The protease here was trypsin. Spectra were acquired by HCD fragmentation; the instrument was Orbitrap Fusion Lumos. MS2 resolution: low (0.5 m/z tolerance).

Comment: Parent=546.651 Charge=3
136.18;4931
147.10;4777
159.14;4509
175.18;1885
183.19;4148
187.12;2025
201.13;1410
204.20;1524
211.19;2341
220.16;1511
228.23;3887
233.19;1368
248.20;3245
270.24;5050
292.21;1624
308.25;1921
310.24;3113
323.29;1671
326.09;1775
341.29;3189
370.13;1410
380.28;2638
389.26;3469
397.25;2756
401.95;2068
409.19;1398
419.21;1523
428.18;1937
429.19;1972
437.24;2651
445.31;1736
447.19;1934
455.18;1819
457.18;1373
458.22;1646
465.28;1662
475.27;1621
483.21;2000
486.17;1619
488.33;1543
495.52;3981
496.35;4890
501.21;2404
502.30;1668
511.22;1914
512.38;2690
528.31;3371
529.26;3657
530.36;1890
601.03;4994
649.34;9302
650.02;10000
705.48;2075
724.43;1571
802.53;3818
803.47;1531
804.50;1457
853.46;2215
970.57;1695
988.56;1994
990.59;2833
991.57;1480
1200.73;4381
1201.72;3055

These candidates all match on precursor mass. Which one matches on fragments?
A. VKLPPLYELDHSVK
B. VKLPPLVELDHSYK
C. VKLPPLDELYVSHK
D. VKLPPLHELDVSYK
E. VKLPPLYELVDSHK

Option D. Per candidate, the matched b and y ions number 10 for A, 12 for B, 11 for C, 17 for D and 11 for E.

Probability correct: 99%
Assignments: {"649.34": "y11++", "601.03": "y10++", "136.18": "immonium Y", "496.35": "y4", "147.10": "y1", "1200.73": "y10", "495.52": "y8++", "228.23": "b2", "341.29": "b3", "310.24": "y2", "1201.72": "y10 isotope", "990.59": "y8", "397.25": "y3", "380.28": "y3-NH3", "211.19": "b2-NH3", "853.46": "y7", "323.29": "b3-H2O", "458.22": "b8++", "292.21": "y2-H2O", "724.43": "y6", "991.57": "y8 isotope"}